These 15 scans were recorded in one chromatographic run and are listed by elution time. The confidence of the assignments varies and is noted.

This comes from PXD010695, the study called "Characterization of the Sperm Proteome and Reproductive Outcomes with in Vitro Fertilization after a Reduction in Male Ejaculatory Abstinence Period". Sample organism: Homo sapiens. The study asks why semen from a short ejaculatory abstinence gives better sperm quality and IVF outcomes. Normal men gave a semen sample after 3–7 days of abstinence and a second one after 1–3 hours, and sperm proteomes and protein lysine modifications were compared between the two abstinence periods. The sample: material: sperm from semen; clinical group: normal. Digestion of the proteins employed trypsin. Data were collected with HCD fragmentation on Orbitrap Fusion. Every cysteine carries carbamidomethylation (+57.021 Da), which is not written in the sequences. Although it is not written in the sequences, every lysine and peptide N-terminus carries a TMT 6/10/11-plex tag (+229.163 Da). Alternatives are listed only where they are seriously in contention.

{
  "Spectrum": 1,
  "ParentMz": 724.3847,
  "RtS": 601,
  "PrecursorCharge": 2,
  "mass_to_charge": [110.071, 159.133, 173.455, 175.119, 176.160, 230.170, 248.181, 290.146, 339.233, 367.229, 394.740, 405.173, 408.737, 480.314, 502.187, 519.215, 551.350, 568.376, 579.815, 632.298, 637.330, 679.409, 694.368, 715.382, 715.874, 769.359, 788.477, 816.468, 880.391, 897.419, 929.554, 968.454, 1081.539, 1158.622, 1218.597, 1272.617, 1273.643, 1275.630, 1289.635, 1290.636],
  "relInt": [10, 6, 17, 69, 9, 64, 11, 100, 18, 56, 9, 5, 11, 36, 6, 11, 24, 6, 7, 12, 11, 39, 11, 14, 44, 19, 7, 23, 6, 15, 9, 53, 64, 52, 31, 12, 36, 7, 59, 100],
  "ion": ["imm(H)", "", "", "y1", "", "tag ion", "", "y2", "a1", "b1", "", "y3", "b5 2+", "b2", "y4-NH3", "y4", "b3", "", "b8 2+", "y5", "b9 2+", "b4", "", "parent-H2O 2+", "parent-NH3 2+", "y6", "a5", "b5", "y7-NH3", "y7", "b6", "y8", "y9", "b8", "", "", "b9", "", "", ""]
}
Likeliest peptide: HLAQHLNN[Deamidated]DR
Chance of being right: 0.99

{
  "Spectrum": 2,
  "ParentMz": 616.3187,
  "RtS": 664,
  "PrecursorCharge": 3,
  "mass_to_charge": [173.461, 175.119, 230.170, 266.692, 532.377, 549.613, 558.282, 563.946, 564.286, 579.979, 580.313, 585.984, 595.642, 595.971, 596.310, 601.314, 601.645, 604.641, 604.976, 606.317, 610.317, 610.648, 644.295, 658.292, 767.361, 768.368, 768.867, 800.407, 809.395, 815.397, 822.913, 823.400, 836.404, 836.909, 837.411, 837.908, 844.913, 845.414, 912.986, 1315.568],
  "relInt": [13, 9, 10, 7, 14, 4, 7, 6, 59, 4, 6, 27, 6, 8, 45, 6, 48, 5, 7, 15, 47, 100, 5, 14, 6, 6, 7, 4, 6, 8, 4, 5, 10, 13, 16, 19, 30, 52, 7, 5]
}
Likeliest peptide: unknown

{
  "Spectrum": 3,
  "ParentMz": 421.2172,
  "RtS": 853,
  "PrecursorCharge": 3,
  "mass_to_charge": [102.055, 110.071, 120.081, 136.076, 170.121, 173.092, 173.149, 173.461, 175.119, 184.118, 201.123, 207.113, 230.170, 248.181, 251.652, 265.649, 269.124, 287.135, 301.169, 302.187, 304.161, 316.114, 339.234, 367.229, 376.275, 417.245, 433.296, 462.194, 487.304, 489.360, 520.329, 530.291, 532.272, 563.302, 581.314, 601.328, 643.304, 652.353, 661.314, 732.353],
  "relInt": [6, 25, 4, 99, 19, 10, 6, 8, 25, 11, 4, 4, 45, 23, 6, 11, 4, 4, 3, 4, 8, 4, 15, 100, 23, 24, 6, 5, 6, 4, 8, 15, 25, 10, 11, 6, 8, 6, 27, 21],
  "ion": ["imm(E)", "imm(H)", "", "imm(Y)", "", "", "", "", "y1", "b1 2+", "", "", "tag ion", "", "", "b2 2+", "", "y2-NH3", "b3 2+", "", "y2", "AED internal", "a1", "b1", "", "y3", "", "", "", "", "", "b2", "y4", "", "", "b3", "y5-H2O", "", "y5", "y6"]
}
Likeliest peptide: HYAEDLER
Chance of being right: 0.99

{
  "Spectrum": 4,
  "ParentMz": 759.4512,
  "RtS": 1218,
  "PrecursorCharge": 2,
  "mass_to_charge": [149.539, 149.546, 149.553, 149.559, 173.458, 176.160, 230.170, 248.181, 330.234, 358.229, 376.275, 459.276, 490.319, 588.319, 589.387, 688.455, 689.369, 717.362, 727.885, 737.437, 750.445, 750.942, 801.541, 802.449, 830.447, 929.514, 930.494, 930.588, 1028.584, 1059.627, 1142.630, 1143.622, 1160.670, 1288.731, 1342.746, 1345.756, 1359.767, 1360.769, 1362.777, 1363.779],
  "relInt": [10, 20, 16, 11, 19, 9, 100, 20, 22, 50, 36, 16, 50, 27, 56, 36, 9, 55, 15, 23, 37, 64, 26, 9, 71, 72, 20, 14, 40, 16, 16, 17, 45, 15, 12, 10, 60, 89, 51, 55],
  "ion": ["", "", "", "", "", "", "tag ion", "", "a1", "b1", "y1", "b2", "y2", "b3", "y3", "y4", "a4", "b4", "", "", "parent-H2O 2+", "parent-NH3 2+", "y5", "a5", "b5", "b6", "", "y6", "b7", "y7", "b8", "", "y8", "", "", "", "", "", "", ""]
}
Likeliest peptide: QTEELVVNK
Chance of being right: 0.99

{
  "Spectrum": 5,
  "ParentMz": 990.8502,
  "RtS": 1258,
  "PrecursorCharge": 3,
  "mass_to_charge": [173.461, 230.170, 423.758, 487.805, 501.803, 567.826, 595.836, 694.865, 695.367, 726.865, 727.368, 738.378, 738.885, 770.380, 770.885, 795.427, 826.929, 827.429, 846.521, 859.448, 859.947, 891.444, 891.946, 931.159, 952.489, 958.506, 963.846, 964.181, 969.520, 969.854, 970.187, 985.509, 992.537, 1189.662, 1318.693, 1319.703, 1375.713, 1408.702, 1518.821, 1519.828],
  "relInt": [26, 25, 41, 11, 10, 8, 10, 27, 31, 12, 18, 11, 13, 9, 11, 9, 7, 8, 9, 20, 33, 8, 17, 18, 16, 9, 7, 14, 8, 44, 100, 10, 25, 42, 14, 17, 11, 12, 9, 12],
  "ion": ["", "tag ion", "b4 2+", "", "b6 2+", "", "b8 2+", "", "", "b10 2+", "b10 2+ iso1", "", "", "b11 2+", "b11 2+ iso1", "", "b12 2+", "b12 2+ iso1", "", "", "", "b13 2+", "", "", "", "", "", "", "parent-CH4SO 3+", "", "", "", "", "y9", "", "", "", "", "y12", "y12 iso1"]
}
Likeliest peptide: SGKDGVMGM[Oxidation]N[Deamidated]SIEPAKETTTNV
Chance of being right: 0.70
Could also be: SGKDGVM[Oxidation]GMN[Deamidated]SIEPAKETTTNV (0.15)
The doubt is over which residue is modified.

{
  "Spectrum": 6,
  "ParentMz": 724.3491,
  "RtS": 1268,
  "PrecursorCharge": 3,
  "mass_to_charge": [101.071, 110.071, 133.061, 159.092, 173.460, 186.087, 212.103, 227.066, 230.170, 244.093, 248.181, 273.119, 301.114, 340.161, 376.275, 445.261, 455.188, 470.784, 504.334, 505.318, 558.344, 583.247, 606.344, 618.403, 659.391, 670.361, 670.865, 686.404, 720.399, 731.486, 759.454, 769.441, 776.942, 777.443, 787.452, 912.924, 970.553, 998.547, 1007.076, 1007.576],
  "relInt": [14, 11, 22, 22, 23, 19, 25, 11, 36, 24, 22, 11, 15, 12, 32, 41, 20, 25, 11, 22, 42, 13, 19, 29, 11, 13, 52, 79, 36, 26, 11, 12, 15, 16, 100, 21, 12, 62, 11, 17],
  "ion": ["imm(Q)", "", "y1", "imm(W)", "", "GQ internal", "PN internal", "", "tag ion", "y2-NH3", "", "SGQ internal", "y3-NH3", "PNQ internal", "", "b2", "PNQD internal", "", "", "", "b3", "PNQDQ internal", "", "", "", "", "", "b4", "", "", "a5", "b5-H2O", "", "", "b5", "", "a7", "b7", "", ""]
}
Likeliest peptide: SQIQTPNPNQDQWSGQN
Chance of being right: 0.90

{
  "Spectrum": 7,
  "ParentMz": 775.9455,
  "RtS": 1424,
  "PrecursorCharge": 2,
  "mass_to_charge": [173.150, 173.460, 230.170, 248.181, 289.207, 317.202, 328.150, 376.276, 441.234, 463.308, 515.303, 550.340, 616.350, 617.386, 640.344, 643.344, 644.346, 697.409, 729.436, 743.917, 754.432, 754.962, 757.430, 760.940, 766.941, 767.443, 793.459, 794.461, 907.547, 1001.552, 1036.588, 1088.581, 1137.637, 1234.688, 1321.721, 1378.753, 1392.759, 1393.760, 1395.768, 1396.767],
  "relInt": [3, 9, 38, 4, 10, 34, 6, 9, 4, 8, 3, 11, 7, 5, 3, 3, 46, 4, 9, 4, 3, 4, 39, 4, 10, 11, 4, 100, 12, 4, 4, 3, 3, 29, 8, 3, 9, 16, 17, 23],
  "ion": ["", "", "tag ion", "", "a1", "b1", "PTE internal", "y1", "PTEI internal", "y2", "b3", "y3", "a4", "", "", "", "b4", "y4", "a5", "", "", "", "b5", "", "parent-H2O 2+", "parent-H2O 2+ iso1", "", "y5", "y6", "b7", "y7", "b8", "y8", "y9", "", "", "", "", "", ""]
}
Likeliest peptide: SPTEIPFSSK
Chance of being right: 0.99

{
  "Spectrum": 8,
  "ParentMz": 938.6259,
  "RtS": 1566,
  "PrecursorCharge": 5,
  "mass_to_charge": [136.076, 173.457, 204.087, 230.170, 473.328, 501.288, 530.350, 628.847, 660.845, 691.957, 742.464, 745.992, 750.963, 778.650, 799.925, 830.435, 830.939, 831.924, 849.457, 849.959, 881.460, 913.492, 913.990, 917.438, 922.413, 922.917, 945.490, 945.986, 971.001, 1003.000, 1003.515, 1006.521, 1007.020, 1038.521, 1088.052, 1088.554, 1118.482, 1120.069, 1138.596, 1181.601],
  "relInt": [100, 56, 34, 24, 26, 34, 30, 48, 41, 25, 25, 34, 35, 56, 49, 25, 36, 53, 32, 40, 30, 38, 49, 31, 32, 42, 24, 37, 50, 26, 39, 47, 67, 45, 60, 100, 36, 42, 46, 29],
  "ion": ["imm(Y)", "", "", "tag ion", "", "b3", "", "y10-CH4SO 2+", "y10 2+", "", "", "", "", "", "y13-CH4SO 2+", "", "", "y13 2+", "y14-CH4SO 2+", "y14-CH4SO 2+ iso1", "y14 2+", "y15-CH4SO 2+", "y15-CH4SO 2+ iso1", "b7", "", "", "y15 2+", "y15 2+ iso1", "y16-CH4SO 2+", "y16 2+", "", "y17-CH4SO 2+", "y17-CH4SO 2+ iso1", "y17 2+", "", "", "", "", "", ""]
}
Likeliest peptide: VGDTEGEY[Phospho]HRASSENCYSVYADQVNIDYLM[Oxidation]NRPQNLR
Chance of being right: 0.35
Could also be: VGDTEGEYHRASSENCY[Phospho]SVYADQVNIDYLM[Oxidation]NRPQNLR (0.20); VGDTEGEYHRASSENCYSVY[Phospho]ADQVNIDYLM[Oxidation]NRPQNLR (0.10); VGDTEGEYHRASS[Phospho]ENCYSVYADQVNIDYLM[Oxidation]NRPQNLR (0.05)
The doubt is over which residue is modified.

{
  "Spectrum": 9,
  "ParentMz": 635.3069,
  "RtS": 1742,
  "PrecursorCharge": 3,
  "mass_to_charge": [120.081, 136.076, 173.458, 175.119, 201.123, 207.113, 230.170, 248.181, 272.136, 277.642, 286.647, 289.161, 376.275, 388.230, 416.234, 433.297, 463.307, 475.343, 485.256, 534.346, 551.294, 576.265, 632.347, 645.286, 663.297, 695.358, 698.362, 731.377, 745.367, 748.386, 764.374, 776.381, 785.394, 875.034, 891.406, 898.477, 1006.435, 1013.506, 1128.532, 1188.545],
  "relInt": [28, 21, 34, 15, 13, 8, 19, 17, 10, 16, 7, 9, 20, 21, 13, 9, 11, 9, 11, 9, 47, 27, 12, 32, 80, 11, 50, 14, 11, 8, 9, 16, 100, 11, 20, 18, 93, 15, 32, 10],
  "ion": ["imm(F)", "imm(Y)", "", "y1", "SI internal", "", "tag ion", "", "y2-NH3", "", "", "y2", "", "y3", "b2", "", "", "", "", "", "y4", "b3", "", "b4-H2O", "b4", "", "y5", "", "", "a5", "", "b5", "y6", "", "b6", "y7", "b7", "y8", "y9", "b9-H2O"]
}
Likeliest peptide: GECSIDDLSFYVNR
Chance of being right: 0.99

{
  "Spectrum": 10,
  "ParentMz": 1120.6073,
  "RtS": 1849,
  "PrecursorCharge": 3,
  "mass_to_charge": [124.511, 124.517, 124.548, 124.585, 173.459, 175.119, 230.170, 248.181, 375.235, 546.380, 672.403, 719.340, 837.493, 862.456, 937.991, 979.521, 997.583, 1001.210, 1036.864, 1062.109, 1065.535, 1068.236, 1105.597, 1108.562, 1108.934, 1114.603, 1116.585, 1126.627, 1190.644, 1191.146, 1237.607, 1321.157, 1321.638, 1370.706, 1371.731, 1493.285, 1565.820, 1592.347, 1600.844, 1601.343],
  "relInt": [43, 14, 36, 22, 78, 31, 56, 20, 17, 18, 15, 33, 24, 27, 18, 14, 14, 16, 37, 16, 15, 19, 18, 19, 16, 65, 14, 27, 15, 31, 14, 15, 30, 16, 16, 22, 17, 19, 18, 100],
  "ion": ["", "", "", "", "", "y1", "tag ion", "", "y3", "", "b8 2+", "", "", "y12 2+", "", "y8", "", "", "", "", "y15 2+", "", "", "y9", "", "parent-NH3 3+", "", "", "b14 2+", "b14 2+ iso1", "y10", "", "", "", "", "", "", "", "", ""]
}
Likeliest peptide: EKETLAVNYEKEEEFLTNELSR isolated at M+1
Chance of being right: 0.90

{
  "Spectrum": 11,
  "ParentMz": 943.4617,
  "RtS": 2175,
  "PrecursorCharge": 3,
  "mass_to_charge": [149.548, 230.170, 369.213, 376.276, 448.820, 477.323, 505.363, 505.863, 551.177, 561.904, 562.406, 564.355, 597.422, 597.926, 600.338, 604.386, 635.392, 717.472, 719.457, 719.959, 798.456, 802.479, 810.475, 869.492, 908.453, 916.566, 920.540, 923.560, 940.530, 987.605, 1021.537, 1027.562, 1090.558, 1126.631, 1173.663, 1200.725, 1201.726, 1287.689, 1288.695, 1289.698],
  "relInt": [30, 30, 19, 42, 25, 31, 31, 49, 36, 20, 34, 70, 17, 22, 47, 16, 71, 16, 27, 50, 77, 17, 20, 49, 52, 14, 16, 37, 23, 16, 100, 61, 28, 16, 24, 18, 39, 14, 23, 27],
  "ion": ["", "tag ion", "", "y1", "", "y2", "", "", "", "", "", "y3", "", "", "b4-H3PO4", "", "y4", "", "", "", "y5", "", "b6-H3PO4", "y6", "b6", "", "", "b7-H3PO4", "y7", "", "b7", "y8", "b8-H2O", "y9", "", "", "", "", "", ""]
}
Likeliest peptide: VAS[Phospho]MPLISSTCDMVSAAYASTK
Chance of being right: 0.90

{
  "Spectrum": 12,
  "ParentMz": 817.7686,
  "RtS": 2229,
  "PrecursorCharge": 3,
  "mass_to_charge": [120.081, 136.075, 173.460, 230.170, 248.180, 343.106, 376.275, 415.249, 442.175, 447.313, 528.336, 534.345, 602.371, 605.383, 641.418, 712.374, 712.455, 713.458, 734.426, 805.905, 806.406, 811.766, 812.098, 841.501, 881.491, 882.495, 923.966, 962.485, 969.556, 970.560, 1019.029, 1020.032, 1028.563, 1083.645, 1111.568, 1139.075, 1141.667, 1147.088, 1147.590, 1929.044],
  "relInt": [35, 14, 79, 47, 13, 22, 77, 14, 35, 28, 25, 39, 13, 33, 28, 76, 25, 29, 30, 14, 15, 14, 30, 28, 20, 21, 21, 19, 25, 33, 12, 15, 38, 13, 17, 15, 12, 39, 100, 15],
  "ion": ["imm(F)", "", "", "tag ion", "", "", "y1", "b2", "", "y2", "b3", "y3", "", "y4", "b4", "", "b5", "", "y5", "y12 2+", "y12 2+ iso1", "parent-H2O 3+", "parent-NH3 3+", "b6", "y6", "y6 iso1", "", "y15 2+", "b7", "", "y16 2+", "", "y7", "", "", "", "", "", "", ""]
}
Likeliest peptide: GQLLAEQLGFDFFEASAK, carrying a sodium ion in place of a proton (+21.982 Da) at an undetermined site
Chance of being right: 0.90

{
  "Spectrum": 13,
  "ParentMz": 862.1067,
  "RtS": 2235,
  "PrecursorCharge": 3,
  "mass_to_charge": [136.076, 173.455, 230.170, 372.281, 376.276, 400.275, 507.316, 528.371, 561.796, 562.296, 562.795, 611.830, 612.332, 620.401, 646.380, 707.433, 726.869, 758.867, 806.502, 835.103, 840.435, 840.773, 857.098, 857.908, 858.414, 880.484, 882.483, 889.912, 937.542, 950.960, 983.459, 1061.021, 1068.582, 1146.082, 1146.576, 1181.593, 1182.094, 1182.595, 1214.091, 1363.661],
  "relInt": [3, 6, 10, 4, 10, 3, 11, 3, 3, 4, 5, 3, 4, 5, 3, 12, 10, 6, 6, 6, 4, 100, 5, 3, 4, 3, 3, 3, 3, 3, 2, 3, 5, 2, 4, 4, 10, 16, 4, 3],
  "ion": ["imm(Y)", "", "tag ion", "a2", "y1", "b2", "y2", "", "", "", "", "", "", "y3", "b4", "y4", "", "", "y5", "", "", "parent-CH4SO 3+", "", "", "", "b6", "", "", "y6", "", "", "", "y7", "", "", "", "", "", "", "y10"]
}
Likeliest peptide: GLM[Oxidation]VYANQVASDMMVSLMK, carrying a sodium ion in place of a proton (+21.982 Da) at an undetermined site
Chance of being right: 0.90

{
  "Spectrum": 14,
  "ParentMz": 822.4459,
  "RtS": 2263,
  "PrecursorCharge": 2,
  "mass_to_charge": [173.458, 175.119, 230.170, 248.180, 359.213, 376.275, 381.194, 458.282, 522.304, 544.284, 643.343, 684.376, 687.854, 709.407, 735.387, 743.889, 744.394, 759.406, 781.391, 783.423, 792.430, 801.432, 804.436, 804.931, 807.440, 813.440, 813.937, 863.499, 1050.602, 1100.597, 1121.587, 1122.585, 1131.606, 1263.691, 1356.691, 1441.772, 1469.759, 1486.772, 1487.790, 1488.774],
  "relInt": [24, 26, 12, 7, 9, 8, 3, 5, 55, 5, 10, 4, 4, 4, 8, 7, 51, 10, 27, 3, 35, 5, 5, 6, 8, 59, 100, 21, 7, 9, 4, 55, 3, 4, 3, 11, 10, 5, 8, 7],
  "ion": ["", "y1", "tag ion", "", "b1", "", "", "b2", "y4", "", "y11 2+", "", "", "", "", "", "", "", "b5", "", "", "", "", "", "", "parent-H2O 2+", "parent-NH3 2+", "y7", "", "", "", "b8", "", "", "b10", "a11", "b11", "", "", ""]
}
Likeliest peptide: EVVSDLIDSFLR with a sodium ion in place of a proton (+21.982 Da) (unlocalised)
Chance of being right: 0.90

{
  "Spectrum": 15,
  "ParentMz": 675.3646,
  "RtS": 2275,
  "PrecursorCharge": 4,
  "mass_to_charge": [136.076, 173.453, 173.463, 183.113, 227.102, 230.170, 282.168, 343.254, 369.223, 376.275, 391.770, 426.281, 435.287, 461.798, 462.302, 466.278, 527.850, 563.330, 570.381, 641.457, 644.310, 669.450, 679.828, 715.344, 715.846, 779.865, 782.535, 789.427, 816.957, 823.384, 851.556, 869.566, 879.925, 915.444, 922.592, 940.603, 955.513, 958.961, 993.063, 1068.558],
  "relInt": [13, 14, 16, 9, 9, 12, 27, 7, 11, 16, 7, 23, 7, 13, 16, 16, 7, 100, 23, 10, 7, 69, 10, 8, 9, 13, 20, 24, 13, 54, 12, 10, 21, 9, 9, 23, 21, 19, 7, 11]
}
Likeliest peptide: not identified